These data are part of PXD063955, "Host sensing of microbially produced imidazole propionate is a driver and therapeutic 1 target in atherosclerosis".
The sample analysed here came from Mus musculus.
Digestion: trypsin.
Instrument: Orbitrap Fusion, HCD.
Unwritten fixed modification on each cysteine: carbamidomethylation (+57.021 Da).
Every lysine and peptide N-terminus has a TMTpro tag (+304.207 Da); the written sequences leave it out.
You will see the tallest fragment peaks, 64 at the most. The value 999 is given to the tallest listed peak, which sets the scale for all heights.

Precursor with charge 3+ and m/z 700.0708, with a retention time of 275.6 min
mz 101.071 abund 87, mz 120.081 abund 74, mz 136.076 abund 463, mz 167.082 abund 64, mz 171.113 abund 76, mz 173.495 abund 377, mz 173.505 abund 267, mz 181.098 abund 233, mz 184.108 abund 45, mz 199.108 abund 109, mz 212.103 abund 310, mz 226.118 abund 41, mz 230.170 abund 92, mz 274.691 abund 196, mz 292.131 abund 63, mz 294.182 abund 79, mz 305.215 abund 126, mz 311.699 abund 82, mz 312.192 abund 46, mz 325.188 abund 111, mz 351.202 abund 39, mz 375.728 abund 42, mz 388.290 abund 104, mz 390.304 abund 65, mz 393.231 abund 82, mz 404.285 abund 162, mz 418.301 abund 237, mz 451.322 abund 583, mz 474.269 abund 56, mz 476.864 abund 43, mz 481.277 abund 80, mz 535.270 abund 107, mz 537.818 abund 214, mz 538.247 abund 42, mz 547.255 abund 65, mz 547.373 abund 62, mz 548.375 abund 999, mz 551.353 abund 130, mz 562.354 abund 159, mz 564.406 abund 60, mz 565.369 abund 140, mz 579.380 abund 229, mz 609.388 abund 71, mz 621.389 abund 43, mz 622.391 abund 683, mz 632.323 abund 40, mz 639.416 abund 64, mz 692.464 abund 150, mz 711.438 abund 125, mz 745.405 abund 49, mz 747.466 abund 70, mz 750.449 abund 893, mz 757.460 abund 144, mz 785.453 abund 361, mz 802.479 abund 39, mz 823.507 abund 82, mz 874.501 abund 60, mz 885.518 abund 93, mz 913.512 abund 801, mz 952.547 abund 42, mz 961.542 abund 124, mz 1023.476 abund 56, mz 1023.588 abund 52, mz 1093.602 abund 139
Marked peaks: 451.32 (y1 +K) | 548.38 (y2 +P) | 274.69 (y2^2) | 711.44 (y3 +Y) | 874.50 (y4 +Y) | 418.30 (b1 +L) | 565.37 (b2 +F) | 622.39 (b3 +G) | 785.45 (b4 +Y) | 913.51 (b5 +Q) | 1093.60 (b7-H2O) | 390.30 (a1) | 757.46 (a4) | 885.52 (a5) | 171.11 (int PT-CO) | 181.10 (int PT-H2O) | 199.11 (int PT) | 226.12 (int QP) | 292.13 (int YQ) | 294.18 (int PTI-H2O) | 312.19 (int PTI) | 101.07 (imm(Q)) | 120.08 (imm(F)) | 136.08 (imm(Y)) | 305.22 (whole tag)
Best match: LFGYQPTIYYPK
Confidence: 0.99
Modifications: only the fixed ones; Molecular formula: C91[13C]14H154N16[15N]4O24; Mass error: +5.2 ppm; Share of listed intensity explained: 56%; Bonds covered: 9 of 11; From protein: NAD(P)H-hydrate epimerase (Naxe, Q8K4Z3); Protein positions: 127-138; Organism: Mus musculus; Observed mass: 2097.191 Da; Order not fixed by the main ion series: P6-I8
Probably co-isolated: VFAQPNLAEMIQK, charge 3, m/z 699.74; its peaks: 551.35 (b2) | 579.38 (y2) | 692.46 (y3) | 750.45 (b4) | 823.51 (y4) | 952.55 (y5) | 961.54 (b6) | 1023.59 (y6)